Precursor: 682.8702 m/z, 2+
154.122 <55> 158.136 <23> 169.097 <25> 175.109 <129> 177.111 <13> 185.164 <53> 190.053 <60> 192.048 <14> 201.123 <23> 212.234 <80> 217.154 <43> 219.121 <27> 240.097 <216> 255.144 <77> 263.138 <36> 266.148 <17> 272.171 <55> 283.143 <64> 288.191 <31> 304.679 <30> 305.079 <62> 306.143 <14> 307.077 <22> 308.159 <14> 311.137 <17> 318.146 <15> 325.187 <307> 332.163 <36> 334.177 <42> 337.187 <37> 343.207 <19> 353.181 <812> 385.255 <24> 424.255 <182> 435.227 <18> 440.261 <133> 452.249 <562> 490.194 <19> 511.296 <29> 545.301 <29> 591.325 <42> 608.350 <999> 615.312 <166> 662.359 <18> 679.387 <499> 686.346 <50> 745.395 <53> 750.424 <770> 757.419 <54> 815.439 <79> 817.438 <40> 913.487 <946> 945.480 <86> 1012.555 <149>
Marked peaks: 169.097 int(AP); 240.097 b2; 255.144 y2-NH3; 263.138 int(VY); 266.148 int(PAP); 272.171 y2; 304.679 y6++; 306.143 int(YAA); 325.187 a3; 334.177 int(VYA); 337.187 int(APAP); 343.207 y3; 353.181 b3; 424.255 a4; 435.227 b4-NH3; 440.261 y4; 452.249 b4; 511.296 y5; 591.325 y6-NH3; 608.350 y6; 615.312 b5; 662.359 y7-NH3; 679.387 y7; 686.346 b6; 750.424 y8; 913.487 y9; 1012.555 y10
Ranked matches:
1. [-17.0265]-QQIVYAAPAPAPR, very high
Molecular formula: C63H97N17O17
Theoretical neutral mass: 1363.7248 Da
Precursor error: +0.7 ppm
Bonds covered: 10 of 12
Organism: Chlamydomonas reinhardtii
Measured neutral mass: 1363.726 Da
Stretches of unproven order: Q1-Q2, P12-R13

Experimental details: The sample was taken from Chlamydomonas reinhardtii. The proteins had been digested by trypsin. Run on Q Exactive HF.